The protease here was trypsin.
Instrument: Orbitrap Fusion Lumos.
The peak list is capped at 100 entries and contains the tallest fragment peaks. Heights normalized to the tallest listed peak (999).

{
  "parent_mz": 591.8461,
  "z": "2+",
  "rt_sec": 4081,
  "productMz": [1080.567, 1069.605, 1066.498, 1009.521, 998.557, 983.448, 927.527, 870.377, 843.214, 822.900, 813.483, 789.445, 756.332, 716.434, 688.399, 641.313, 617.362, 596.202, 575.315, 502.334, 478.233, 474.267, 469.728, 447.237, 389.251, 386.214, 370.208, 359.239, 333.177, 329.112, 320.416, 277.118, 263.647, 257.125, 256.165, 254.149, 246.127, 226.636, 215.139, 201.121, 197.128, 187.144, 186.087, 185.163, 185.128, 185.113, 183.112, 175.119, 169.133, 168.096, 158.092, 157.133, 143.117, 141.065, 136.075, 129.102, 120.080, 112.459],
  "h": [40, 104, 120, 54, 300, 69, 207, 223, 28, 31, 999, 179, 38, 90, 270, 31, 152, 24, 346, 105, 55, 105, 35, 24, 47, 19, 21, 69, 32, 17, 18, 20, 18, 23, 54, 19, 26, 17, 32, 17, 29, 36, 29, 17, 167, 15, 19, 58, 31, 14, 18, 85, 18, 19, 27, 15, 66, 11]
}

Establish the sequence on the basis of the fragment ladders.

Given a precursor m/z of 591.8461 and a charge of 2+, the neutral mass equals 1181.678 Da.

Here is the y series, read from the C-terminus and starting from water plus a proton (19.018):
y1 175.119: +156.101 = R
y3 389.251: +214.132 = a gap that fits L/I + T (order open)
y4 502.334: +113.083 = L/I
y5 617.362: +115.028 = D
y6 716.434: +99.072 = V
y7 813.483: +97.049 = P
y8 927.527: +114.044 = N
y9 998.557: +71.030 = A
y10 1069.605: +71.048 = A
The last y ion falls 113.08 short of MH+, which corresponds to L/I

Take a proton (1.007) as the start and read the b series from the N-terminus:
b2 185.128: +184.121 = a gap that fits A + L/I (order open)
b3 256.165: +71.037 = A
b4 370.208: +114.043 = N

Sequence with mass gaps: LAANPVDL[214.132 Da]R. Leu and Ile weigh the same, so both are written L.

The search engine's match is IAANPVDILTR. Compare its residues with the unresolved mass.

LT weighs 214.132, for the gap of 214.132.
Calculated mass 1181.677 Da; observed 1181.678 Da.

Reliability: 0.99
What each peak is:
- y_1, 175.119
- y_3, 389.251
- y_4, 502.334
- y_5, 617.362
- y_6, 716.434
- y_7, 813.483
- y_8, 927.527
- y_9, 998.557
- y_10, 1069.605
- b_2, 185.128
- b_3, 256.165
- b_4, 370.208
- y_1-NH3, 158.092
- a_2, 157.133
- internal PV-CO, 169.133
- internal AN, 186.087
- internal LT-CO, 187.144
- internal PV, 197.128
- internal LT, 215.139
- internal AAN, 257.125